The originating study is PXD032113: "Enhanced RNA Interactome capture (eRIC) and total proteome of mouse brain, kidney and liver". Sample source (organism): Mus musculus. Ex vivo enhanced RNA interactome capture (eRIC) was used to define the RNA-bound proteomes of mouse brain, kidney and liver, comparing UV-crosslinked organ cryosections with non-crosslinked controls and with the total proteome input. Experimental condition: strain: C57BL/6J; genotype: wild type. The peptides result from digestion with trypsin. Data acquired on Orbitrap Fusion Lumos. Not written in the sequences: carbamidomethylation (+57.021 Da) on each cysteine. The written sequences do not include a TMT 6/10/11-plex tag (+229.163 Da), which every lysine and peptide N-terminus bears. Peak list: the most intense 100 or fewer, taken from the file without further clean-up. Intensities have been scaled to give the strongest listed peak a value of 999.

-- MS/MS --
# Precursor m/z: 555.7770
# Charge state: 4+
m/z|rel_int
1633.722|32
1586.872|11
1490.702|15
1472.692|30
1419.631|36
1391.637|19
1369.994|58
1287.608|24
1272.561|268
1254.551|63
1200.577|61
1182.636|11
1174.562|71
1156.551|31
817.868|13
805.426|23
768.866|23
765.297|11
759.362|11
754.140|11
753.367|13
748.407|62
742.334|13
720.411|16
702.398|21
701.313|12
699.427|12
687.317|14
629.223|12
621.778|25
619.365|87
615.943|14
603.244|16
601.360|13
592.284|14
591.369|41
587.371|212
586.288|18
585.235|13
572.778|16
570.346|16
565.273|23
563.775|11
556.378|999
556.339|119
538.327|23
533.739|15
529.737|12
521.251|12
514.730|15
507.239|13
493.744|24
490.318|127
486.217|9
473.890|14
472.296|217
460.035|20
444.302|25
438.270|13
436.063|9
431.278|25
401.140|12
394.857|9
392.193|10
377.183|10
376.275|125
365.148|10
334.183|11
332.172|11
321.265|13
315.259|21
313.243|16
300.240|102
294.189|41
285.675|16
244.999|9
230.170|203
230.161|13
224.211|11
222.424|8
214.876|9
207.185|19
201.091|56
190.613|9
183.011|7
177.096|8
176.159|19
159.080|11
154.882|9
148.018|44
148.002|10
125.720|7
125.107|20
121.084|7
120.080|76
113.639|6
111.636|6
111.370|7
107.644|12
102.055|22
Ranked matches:
1. IEFEGQSVDFVDPNK and a calcium ion in place of two protons (+37.947 Da), position not fixed by the fragments: fairly high, 90%
Protein: Carbamoyl-phosphate synthase [ammonia], mitochondrial (Cps1, Q8C196)
Residues: 183-197
Protein's organism: Mus musculus
Measured neutral mass: 2219.079 Da
Matched peaks:
- 102.055: imm. E
- 120.080: imm. F
- 121.084: imm. F 13C
- 230.170: whole tag
- 285.675: y3-NH3 2+
- 294.189: y3 2+
- 315.259: a1
- 376.275: y1
- 444.302: a2
- 472.296: b2
- 490.318: y2
- 570.346: y3-NH3
- 587.371: y3
- 591.369: a3
- 592.284: y8-NH3 2+
- 601.360: b3-H2O
- 619.365: b3
- 702.398: y4
- 720.411: a4
- 748.407: b4
- 805.426: b5
- 1200.577: y8
- 1254.551: b9-H2O
- 1272.561: b9
- 1287.608: y9
- 1391.637: a10
- 1419.631: b10
- 1472.692: y11
- 1633.722: b12